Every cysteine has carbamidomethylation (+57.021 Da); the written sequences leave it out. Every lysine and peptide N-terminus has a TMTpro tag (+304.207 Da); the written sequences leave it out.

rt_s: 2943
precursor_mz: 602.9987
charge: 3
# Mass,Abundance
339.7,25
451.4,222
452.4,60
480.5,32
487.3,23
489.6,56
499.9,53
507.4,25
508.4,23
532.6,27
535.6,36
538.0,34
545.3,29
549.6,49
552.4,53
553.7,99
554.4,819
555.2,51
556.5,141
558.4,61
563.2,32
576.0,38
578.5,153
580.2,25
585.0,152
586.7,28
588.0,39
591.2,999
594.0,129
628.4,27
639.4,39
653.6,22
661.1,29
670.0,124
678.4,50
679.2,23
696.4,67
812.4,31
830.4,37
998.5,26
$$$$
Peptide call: SLS[Phospho]ASPALGSTK (about even); SLSAS[Phospho]PALGSTK (less likely); S[Phospho]LSASPALGSTK (less likely)
Taxon: Mus musculus; Neutral mass: 1805.974 Da
Peak labels for the first candidate:
  451.4 y1
  552.4 y2
  639.4 y3
  696.4 y4
  489.6 y7^2
  830.4 b5
  998.5 b7
  499.9 b7^2
  556.5 b8^2
  585.0 b9^2
  628.4 b10^2
  812.4 b5-H2O
  507.4 b8-H3PO4^2
  670.0 b11-H2O^2
  452.4 y1 M+1

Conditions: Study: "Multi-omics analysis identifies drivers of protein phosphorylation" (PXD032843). The sample was taken from Mus musculus. Sample details: strain: Collaborative Cross strains (mixed in multiplex); material: kidney; treatment: fasted 6 hours; extract: Fe-NTA phosphopeptide enrichment; multiplexed samples: male and female mice of 58 Collaborative Cross strains plus pooled reference. The enzyme used for digestion was trypsin. Method used for fragmentation: CID. Expect fragment mass errors of up to 0.5 m/z.